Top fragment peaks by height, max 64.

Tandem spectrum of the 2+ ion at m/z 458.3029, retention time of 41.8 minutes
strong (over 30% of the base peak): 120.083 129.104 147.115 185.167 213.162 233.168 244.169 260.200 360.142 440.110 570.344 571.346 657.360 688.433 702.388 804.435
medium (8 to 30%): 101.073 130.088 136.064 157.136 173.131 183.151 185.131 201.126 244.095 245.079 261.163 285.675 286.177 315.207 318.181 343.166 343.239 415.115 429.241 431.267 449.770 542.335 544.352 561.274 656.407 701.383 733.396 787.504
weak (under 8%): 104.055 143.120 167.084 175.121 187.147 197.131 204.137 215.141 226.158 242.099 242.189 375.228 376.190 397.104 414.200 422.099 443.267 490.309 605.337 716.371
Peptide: KVSLIDLK
Probability: 0.90
Not ruled out: -
Modified residues: none | Elemental formula: C42H78N10O12 | Calculated mass: 914.5801 Da | Precursor error: +12.2 ppm | Share of listed intensity explained: 21% | Measured neutral mass: 914.591 Da
Ions assigned: y1-H2O = 129.10 | y1-NH3 = 130.09 | y1 = 147.12 | y2-H2O = 242.19 | y2 = 260.20 | b3 = 315.21 | y3 = 375.23 | b6 = 656.41 | y6 = 688.43 | y7 = 787.50

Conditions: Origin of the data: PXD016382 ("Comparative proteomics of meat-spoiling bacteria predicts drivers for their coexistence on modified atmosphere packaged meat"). Experimental condition: material: bacterial cells; medium: meat simulation medium; time: exponential growth phase. The peptides result from digestion with trypsin. Setup: Q Exactive HF-X, HCD.